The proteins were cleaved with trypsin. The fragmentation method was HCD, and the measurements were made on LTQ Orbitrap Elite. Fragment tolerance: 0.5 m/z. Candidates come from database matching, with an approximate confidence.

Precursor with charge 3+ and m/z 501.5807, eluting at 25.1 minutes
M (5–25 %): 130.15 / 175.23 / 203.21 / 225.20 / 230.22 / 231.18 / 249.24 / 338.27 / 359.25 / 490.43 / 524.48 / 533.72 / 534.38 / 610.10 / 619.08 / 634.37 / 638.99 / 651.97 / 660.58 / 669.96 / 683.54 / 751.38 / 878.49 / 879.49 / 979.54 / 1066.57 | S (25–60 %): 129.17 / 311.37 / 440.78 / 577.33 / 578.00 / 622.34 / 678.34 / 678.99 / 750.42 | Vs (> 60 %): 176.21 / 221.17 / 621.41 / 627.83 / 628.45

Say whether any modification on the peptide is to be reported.
No, none.

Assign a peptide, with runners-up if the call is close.
FTTSSTKEPWYR - 99%

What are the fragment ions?
175.23 is y1; 338.27 is y2; 621.41 is y4; 311.37 is y4++; 750.42 is y5; 878.49 is y6; 1066.57 is y8; 533.72 is y8++; 577.33 is y9++; 627.83 is y10++; 678.34 is y11++; 249.24 is b2; 619.08 is y10-H2O++; 231.18 is b2-H2O; 221.17 is a2; 490.43 is y7++ or b9++; 979.54 is b9 or y7; 622.34 is y4 isotope; 751.38 is y5 isotope; 879.49 is y6 isotope

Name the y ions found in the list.
y1, y2, y4, y5, y6, y8, y9, y10 and y11.